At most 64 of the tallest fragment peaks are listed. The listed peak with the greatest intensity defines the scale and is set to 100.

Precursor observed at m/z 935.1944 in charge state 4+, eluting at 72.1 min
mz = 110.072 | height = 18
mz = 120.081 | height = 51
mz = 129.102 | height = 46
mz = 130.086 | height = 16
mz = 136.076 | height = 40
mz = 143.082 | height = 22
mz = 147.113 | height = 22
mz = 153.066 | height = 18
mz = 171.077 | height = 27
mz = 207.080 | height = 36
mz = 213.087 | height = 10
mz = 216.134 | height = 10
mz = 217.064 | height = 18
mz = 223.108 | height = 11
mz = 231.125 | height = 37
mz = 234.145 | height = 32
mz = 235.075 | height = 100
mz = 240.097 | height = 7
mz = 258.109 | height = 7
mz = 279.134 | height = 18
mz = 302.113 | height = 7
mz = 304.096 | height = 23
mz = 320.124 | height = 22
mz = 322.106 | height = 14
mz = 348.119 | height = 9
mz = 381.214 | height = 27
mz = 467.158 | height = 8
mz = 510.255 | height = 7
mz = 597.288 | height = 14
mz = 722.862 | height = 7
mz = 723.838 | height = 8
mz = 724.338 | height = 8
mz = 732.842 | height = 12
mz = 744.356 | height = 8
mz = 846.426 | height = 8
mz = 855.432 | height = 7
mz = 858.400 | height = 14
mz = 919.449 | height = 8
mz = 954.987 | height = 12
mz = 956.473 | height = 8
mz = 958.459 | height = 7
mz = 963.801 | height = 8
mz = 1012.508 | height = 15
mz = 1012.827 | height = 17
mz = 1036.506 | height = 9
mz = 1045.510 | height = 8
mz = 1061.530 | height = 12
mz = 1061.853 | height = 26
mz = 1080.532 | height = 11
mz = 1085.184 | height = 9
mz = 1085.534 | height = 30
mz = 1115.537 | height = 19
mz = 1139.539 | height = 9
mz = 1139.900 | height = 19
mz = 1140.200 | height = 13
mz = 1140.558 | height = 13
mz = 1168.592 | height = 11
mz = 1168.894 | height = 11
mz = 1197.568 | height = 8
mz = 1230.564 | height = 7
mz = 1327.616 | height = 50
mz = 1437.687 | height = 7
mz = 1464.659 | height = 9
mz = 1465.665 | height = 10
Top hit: M[+15.9949]SSYAFFVQTC[+57.0215]REEHKKKHPDASVNFSEFSK, probability 0.99
Modified residues: oxidation on M1 and carbamidomethylation on C11
Share of listed intensity explained: 62%
Precursor neutral mass: 3736.748 Da
Marked peaks:
  235.075 b2
  120.081 imm F
  1327.616 y12
  129.102 y1-H2O
  136.076 imm Y
  207.080 a2
  234.145 y2
  381.214 y3
  171.077 b2-CH4SO
  304.096 b3-H2O
  147.113 y1
  1115.537 y10
  110.072 imm H
  217.064 b2-H2O
  130.086 y1-NH3
  1012.508 y25+++
  858.400 y7
  322.106 b3
  597.288 y5
  1061.530 y26+++
  732.842 y13++
  216.134 y2-H2O
  213.087 internal-PD
  744.356 y6
  1197.568 y30+++
  467.158 b4-H2O
  724.338 y13-H2O++ isotope
  723.838 y13-H2O++
  1230.564 y11
  510.255 y4
  258.109 b3-CH4SO

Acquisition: The sample was prepared from Homo sapiens. The study maps proteome changes in primary human peripheral blood mononuclear cells upon inflammatory stimulation and the counter-regulation by dexamethasone. This dataset holds the nuclear protein fraction of inflammation-stimulated cells from three donors, each split into four parts measured in duplicate. Proteins were subjected to digestion with trypsin. Method used for fragmentation: HCD.